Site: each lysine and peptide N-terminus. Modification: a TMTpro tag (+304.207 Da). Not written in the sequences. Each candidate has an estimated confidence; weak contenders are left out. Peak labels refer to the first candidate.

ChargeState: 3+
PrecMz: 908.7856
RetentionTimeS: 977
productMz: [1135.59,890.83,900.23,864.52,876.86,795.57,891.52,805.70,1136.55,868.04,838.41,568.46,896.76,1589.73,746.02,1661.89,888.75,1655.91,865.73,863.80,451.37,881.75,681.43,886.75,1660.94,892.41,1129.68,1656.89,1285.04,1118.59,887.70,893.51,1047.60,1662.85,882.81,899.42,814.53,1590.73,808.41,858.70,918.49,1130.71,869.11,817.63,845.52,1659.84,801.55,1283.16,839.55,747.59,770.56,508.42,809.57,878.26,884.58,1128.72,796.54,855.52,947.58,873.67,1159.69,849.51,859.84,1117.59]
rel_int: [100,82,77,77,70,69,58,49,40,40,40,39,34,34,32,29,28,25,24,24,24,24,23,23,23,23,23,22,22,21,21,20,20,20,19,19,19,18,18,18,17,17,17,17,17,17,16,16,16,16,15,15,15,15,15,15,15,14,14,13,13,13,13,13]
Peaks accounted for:
451.37	y1 +K
508.42	y2 +G
838.41	y6
1135.59	y9 +PEA
568.46	y9²⁺
918.49	b6
1047.60	b7 +E
681.43	b11²⁺
746.02	b12²⁺ +E
1589.73	b13 +V
795.57	b13²⁺
891.52	y7-H2O
1117.59	y9-H2O
1659.84	y15-H2O
899.42	b15-H2O²⁺
1128.72	b21-H2O²⁺
892.41	y7-H2O M+1
1136.55	y9 M+1
1590.73	b13 M+1
Rank 1: GQEADLEAGGEEVPEAN[Deamidated]GSAGK
ID confidence: fairly high, 85%
Modifications: deamidation on N17 | Monoisotopic mass: 2723.3383 Da | Precursor mass error: -1.2 ppm | Share of listed intensity explained: 35% | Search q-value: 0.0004 | From protein: Cell growth-regulating nucleolar protein (LYAR, Q9NX58) | Protein positions: 226-247 | Order not shown by the fragments: G1-L6, A8-E11, P14-A16, N17-A20

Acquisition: The material is from Homo sapiens. HEK293T cells were subjected to Torin1 treatment or withdrawal of single amino acids, and newly synthesized proteins were labelled with azidohomoalanine, enriched on streptavidin and quantified by TMTpro 16plex. The sample: strain: HEK293T; material: cultured cells; extract: AHA-labelled newly synthesized proteins, streptavidin enrichment. The digest was prepared with trypsin. Spectra from Orbitrap Fusion Lumos, fragmentation method CID. Fragment tolerance: 0.5 m/z.